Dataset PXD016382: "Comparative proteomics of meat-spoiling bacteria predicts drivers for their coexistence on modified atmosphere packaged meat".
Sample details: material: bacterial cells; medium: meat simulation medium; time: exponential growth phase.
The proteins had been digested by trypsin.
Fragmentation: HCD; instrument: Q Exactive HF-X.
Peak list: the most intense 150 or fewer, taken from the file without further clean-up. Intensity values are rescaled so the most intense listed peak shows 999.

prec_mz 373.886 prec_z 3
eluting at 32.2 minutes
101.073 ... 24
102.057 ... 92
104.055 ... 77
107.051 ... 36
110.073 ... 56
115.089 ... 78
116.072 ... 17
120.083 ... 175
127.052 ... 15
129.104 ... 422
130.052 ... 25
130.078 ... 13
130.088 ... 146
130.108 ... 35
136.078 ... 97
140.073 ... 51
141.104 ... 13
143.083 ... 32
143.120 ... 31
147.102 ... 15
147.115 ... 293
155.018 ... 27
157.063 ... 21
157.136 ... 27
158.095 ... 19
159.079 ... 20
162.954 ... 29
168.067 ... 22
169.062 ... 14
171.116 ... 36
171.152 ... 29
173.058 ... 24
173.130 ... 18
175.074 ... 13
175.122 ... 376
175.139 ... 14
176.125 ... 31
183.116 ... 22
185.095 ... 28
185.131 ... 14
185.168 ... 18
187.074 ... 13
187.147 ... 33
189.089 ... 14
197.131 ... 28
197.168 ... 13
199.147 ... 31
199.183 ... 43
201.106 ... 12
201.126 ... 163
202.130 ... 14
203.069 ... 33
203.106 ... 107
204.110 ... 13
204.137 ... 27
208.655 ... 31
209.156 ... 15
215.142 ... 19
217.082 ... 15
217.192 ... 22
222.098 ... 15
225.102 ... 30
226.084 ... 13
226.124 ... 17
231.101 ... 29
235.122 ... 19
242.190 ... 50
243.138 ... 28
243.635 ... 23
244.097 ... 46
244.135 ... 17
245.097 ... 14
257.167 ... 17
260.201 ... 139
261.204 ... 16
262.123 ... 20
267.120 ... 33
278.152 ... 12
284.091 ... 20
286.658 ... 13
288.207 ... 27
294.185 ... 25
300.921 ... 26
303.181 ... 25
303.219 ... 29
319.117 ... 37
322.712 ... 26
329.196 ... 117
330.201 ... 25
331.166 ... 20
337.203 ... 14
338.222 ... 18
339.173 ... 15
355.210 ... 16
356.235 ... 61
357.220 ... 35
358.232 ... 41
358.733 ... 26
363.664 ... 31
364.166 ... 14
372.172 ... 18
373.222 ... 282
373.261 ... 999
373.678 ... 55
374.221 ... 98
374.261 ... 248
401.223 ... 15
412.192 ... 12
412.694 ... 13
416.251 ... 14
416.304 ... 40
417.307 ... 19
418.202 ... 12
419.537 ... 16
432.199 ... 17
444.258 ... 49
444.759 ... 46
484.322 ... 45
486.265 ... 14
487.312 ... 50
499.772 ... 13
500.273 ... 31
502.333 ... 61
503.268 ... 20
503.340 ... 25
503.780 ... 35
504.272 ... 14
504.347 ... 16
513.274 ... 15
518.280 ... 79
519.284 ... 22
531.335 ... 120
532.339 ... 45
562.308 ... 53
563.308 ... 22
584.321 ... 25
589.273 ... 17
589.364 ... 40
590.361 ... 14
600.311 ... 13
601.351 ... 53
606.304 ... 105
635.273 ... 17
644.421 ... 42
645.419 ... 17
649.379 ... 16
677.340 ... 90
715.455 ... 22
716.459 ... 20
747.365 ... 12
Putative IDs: {"LKSDSSELLK": 0.50, "LKSDSSEILK": 0.50}
These differ only by I and L, which have the same mass.
Neutral mass: 1118.636 Da
Ion assignments (best match): 129.104 y1-H2O, 147.115 y1, 130.088 y1-NH3, 260.201 y2, 102.057 imm. E, 502.333 y4, 242.190 b2, 484.322 y4-H2O, 589.364 y5, 503.780 y9 2+, 187.147 y3 2+, 503.340 y4 13C, 504.347 y4 13C2, 261.204 y2 13C, 513.274 b5-H2O, 600.311 b6-H2O, 747.365 b7